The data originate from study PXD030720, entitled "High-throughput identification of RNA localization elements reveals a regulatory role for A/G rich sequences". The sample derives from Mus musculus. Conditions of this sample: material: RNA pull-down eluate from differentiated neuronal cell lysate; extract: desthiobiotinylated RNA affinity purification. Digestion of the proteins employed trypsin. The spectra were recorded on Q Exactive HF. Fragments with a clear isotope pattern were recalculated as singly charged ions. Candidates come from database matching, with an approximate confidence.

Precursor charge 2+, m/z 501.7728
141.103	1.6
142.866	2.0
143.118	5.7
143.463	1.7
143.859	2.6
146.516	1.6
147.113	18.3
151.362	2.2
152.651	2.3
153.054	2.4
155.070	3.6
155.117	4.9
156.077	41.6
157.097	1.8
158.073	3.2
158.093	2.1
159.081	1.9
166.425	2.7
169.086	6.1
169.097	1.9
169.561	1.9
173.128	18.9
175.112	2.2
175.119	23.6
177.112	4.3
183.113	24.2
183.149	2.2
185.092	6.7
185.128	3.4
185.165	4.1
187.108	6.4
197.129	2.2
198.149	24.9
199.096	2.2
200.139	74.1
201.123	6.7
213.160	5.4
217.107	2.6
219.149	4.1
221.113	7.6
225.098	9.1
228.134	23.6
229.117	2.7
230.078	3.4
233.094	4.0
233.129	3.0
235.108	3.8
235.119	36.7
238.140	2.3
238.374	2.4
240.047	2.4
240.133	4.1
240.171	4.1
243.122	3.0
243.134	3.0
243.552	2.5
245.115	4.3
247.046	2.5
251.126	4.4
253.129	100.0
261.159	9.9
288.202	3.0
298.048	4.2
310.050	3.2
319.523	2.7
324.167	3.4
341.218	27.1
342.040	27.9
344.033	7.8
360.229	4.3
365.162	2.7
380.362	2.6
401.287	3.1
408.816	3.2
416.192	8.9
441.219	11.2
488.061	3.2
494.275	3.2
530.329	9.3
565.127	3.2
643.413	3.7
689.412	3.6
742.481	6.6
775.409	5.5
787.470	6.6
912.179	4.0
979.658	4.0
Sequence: NLLFVYPH
Probability: 90%
Molecular formula: C50H71N11O11
Calculated monoisotopic mass: 1001.5335 Da
Share of listed intensity explained: 44%
Cleavages seen: 5 of 7
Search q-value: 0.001
Observed mass: 1001.531 Da
Residues whose order the peaks leave open: N1-L2, F4-V5
Interpreted peaks:
- 156.077: y1
- 200.139: a2
- 228.134: b2
- 235.119: y2-H2O
- 253.129: y2
- 341.218: b3
- 360.229: int LFV
- 416.192: y3
- 775.409: y6